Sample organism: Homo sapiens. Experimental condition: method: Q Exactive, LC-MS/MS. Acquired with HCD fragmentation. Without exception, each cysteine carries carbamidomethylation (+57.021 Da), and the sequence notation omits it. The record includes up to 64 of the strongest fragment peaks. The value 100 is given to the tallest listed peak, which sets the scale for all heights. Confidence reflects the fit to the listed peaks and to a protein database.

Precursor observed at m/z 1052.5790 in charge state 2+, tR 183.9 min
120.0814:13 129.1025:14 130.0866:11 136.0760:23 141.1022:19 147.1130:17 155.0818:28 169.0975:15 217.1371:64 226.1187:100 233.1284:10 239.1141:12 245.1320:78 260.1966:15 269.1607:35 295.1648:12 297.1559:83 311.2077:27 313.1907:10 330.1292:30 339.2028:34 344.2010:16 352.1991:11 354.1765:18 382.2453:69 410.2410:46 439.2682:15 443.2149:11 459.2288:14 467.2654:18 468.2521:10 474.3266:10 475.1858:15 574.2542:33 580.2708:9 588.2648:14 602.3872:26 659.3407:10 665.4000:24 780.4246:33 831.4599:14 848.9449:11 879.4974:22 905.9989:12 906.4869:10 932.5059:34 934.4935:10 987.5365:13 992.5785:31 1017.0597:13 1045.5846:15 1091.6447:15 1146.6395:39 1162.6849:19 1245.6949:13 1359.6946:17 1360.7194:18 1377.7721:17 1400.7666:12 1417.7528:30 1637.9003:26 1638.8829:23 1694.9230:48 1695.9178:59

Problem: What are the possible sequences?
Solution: APGAIGPYSQAVLVDRTIYI (prob. 99%)

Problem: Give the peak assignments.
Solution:
mz,ion
295.1648,y2
665.4000,y5
780.4246,y6
879.4974,y7
992.5785,y8
1091.6447,y9
1162.6849,y10
1377.7721,y12
1637.9003,y14
1694.9230,y15
1017.0597,y19^2
169.0975,b2
226.1187,b3
297.1559,b4
410.2410,b5
467.2654,b6
848.9449,b17^2
141.1022,a2
269.1607,a4
382.2453,a5
439.2682,a6
339.2028,internal-PGAI
136.0760,Imm-Y
1695.9178,y15 13C

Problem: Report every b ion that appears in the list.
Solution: b2, b3, b4, b5, b6 and b17.

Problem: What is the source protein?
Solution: 2-iminobutanoate/2-iminopropanoate deaminase (RIDA, P52758), residues 14 to 33.

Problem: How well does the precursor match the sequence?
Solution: Compared with the calculated m/z (1052.5755), the error amounts to +3.3 ppm.